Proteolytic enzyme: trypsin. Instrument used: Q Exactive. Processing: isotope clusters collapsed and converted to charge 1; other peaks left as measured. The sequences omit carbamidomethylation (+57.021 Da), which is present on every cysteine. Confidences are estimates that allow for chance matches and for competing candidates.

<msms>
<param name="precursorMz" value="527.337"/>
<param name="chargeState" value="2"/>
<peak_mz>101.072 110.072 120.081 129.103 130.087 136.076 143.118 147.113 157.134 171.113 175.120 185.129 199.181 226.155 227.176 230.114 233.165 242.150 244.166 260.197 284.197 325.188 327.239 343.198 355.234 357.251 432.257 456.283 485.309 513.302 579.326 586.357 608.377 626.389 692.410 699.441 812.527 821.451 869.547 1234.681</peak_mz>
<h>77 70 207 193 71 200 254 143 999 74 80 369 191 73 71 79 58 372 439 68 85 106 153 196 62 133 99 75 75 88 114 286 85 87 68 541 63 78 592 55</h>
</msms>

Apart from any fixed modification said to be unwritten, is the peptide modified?
No modifications to list.

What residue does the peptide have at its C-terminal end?
Lysine, i.e. K.

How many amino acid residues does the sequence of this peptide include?
A total of 10 residues.

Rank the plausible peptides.
ALGILTQLPK, probability 0.99

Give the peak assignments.
mz,ion
157.134,a2
869.547,y8
699.441,y6
244.166,y2
242.150,b3
185.129,b2
586.357,y5
143.118,int. LG-CO
343.198,int. LTQ
129.103,y1-H2O
199.181,int. IL-CO
327.239,a4
147.113,y1
357.251,y3
325.188,int. LTQ-H2O
284.197,int. LGI
230.114,int. TQ
101.072,imm(Q)
485.309,y4
456.283,int. ILTQ
171.113,int. LG
226.155,y2-H2O
227.176,int. IL
130.087,y1-NH3
812.527,y7
355.234,b4

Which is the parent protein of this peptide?
T. brucei spp.-specific protein (Tb07.8P12.680, Q57U07), residues 76 to 85.